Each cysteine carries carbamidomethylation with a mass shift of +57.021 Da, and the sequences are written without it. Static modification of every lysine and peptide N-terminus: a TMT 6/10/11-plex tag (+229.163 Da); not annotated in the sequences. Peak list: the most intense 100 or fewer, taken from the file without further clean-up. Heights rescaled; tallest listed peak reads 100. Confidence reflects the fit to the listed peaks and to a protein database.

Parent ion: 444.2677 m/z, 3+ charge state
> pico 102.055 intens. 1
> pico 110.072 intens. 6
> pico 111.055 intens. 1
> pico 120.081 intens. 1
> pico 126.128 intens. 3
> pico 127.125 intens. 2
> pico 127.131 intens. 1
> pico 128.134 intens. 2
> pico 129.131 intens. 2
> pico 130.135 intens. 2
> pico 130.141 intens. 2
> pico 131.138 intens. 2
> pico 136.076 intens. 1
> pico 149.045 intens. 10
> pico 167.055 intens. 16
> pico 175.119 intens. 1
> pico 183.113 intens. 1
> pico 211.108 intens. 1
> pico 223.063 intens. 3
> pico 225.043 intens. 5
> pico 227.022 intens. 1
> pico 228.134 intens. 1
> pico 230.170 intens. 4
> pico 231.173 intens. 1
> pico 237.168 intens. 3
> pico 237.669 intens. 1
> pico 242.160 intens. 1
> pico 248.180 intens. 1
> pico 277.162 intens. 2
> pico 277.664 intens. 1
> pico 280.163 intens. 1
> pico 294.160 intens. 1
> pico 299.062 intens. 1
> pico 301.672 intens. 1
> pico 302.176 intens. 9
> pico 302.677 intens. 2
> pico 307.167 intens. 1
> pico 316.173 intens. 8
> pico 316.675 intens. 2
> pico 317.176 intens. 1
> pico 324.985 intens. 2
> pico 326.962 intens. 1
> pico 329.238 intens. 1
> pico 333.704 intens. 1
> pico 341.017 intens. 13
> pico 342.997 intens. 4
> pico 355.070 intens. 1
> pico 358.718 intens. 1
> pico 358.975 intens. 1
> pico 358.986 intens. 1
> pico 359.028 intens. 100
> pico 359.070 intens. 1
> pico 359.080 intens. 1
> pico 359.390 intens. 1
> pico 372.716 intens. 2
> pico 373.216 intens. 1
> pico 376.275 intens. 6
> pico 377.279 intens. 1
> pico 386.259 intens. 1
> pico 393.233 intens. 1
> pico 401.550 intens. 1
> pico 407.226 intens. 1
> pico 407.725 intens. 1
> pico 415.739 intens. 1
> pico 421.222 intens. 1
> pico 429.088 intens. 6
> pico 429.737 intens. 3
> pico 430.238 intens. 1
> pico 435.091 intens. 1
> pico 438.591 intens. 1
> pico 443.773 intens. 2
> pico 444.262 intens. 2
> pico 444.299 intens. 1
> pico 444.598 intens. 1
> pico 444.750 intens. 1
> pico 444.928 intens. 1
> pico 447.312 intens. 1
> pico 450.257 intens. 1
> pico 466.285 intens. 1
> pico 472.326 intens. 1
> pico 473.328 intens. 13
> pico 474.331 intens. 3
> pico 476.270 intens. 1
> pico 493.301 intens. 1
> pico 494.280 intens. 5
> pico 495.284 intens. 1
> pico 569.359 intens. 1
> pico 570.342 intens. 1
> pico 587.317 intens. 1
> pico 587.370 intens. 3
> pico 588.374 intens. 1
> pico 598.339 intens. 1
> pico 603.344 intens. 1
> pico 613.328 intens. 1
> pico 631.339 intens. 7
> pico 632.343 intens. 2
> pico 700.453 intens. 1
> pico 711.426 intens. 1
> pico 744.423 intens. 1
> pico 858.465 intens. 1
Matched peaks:
y1 376.28
y2 473.33
y2 2+ 237.17
y3 587.37
y4 700.45
b1 393.23
b2 494.28
b3 631.34
b3 2+ 316.17
b4 744.42
b4 2+ 372.72
b5 858.47
b5 2+ 429.74
y3-H2O 569.36
y3-NH3 570.34
b2-H2O 476.27
b3-H2O 613.33
b3-H2O 2+ 307.17
b5-NH3 2+ 421.22
a2 466.29
a3 603.34
parent-NH3 3+ 438.59
immonium H 110.07
immonium Y 136.08
intact tag 230.17
reporter 126.13
reporter 127.13
reporter 127.13
reporter 128.13
reporter 129.13
reporter 130.14
reporter 130.14
reporter 131.14
intact tag iso1 231.17
y2 2+ iso1 237.67
b3 2+ iso1 316.68
b3 2+ iso2 317.18
b4 2+ iso1 373.22
y1 iso1 377.28
b5 2+ iso1 430.24
y2 iso1 474.33
b2 iso1 495.28
y3 iso1 588.37
b3 iso1 632.34
Peptide: YTHLNPK
Confidence: firm
Formula: C56[13C]8H101N13[15N]2O15; Explained intensity: 32%; Precursor neutral mass: 1329.781 Da; Residues the ladder does not order: none

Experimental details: The sample under study is from Oceanidesulfovibrio marinus. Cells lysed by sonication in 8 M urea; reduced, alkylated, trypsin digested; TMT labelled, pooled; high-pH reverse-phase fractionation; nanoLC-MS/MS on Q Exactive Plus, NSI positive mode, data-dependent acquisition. Sample details: run type: fraction series; strain: CS1; material: cells. Protein digestion was performed with trypsin. MS instrument: Q Exactive Plus | fragmentation: HCD.